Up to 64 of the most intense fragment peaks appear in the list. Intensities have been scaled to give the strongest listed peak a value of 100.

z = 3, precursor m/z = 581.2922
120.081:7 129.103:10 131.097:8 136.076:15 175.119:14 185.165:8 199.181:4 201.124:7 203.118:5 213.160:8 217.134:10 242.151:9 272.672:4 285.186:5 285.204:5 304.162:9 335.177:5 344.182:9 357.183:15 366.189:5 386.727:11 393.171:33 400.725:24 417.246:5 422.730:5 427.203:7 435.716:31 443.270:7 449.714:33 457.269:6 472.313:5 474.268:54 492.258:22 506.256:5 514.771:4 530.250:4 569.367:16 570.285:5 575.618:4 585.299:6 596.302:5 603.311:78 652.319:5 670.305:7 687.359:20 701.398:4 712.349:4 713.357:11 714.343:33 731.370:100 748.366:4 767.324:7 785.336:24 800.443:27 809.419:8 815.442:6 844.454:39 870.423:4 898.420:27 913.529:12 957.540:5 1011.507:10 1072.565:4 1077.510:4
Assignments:
- 175.119: y1+
- 304.162: y2+
- 417.246: y3+
- 474.268: y4+
- 603.311: y5+
- 731.370: y6+
- 366.189: y6++
- 844.454: y7+
- 422.730: y7++
- 957.540: y8+
- 1072.565: y9+
- 285.204: b2+
- 670.305: b5+
- 785.336: b6+
- 393.171: b6++
- 898.420: b7+
- 449.714: b7++
- 1011.507: b8+
- 506.256: b8++
- 570.285: b9++
- 585.299: y5-H2O+
- 713.357: y6-H2O+
- 714.343: y6-NH3+
- 357.183: y6-H2O++
- 687.359: b6-H3PO4+
- 767.324: b6-H2O+
- 344.182: b6-H3PO4++
- 800.443: b7-H3PO4+
- 400.725: b7-H3PO4++
- 913.529: b8-H3PO4+
- 457.269: b8-H3PO4++
- 870.423: a7+
- 575.618: precursor-NH3+++
- 242.151: int. LQ
- 120.081: imm(F)
Proposed sequence: RKS[Phospho]FADILQEGLER, firm
Calculated monoisotopic mass: 1740.8560 Da
Error: -0.7 ppm
Backbone bonds with an ion: 10 of 13
Species: Arabidopsis thaliana
Neutral mass: 1740.855 Da

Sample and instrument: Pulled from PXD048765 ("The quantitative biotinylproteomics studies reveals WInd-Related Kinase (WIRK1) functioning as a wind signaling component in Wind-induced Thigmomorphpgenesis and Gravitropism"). The sample was sourced from Arabidopsis thaliana. The sample: material: aerial parts; treatment: wind 4 m/s for 5 min; genotype: MKK1-TurboID transgenic. Measurements were performed with Orbitrap Fusion Lumos as the instrument.